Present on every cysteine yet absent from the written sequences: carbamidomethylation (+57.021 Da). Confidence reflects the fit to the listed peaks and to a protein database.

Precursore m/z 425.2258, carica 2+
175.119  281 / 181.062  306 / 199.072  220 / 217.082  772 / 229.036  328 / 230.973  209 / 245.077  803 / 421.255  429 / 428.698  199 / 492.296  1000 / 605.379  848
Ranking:
  DELAFVR: firm, 99%
Formula: C38H60N10O12 | Calculated monoisotopic mass: 848.4392 Da | Precursor error: -2.6 ppm | Bonds covered: 4 of 6 | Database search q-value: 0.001 | From protein: Alpha-internexin (INA, Q16352) | Protein positions: 222-228 | Species: Homo sapiens
Interpreted peaks: 175.119 y1; 217.082 a2; 245.077 b2; 421.255 y3; 492.296 y4; 605.379 y5

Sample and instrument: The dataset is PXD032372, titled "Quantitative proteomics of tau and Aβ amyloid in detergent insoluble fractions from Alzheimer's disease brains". The sample was taken from Homo sapiens. Digestion of the proteins employed trypsin. How were the spectra acquired? On Orbitrap Eclipse, using HCD.